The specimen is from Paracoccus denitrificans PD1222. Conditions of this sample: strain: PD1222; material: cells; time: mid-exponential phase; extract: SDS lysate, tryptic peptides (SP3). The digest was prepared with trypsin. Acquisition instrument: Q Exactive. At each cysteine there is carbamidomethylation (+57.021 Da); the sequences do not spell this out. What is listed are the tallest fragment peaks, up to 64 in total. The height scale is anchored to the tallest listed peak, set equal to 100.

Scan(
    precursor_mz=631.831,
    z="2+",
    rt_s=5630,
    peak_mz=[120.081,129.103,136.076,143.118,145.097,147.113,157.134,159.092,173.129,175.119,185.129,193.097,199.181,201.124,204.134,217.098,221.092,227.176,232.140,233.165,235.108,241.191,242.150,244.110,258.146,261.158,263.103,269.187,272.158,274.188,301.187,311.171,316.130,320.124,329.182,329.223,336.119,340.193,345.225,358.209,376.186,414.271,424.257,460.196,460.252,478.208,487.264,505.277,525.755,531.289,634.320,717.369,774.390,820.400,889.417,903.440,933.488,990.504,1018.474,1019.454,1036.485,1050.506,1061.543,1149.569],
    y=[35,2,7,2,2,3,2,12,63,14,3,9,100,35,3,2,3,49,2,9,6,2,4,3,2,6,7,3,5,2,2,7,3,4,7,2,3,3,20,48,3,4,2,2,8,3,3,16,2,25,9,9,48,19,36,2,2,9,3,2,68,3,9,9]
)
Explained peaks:
175.12 y1+ +R
274.19 y2+ +V
345.23 y3+ +A
460.25 y4+ +D
531.29 y5+ +A
717.37 y6+ +W
774.39 y7+ +G
889.42 y8+ +D
1036.49 y9+ +F
1149.57 y10+ +L
227.18 b2+ +IL
1018.47 y9-H2O+
1019.45 y9-NH3+
199.18 a2+
233.17 internal LF-CO
235.11 internal FD-CO
244.11 internal GW
261.16 internal LF
263.10 internal FD
320.12 internal FDG
376.19 internal LFD
120.08 immonium F
159.09 immonium W
Best match: ILFDGWADAVR
Estimated confidence: 99%
Other contenders: none in contention
Modifications: none | Formula: C59H87N15O16 | Calculated mass: 1261.6455 Da | Explained intensity: 60% | Bonds covered: 10 of 10 | Protein: Exodeoxyribonuclease III (Pden_0929, A1B0J6) | Neutral mass: 1261.647 Da